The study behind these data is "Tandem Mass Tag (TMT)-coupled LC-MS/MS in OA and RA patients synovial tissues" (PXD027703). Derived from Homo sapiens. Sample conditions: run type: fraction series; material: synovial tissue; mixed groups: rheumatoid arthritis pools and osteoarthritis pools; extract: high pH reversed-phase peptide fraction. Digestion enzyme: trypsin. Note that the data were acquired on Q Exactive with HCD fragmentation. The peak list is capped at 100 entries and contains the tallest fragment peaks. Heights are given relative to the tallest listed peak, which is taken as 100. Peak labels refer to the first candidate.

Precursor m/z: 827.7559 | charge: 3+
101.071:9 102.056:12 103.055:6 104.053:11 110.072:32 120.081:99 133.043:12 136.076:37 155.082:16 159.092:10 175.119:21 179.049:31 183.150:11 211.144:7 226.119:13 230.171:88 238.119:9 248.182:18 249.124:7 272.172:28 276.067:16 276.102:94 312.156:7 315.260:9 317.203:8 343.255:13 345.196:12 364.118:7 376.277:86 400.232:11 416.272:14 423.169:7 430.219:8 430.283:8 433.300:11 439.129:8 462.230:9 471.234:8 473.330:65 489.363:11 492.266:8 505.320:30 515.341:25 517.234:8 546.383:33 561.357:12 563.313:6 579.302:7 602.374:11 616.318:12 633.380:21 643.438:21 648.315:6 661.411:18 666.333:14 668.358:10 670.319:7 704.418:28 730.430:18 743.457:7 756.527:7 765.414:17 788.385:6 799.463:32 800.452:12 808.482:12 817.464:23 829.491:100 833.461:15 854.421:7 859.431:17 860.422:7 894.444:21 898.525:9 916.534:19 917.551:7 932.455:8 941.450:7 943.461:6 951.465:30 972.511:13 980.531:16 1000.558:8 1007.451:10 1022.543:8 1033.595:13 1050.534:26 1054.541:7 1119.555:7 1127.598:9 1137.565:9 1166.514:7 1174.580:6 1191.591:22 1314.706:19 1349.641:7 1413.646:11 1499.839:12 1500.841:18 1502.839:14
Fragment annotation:
  376.277 y(1) +K[TMT6plex]
  505.320 y(2) +E
  633.380 y(3) +Q
  704.418 y(4) +A
  833.461 y(5) +E
  980.531 y(6) +F
  1127.598 y(7) +F
  317.203 b(1) +[TMT6plex]-S
  416.272 b(2) +V
  515.341 b(3) +V
  602.374 b(4) +S
  730.430 b(5) +Q
  817.464 b(6) +S
  916.534 b(7) +V
  1191.591 b(9) +C[Carbamidomethyl]D
  898.525 b(7)-H2O
  439.129 int C[Carbamidomethyl]DY
  101.071 immonium Q
  102.056 immonium E
  120.081 immonium F
  133.043 immonium C(cam)
  136.076 immonium Y
  230.171 intact tag
Suggested sequence: [TMT6plex]-SVVSQSVC[Carbamidomethyl]DYFFEAQEK[TMT6plex] [secure, 99%]
PTMs: a TMT 6/10/11-plex tag on the N-terminus, carbamidomethylation on C8 and a TMT 6/10/11-plex tag on K17 | Molecular formula: C105[13C]8H171N23[15N]2O35S | Calculated monoisotopic mass: 2480.2299 Da | Error: +6.4 ppm | Intensity explained: 35% | Backbone bonds with an ion: 15 of 16 | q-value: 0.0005 | Protein match: AP-3 complex subunit mu-1 (AP3M1, Q9Y2T2) | Position in protein: 22-38 | Measured neutral mass: 2480.246 Da | Residues whose order the peaks leave open: C8-D9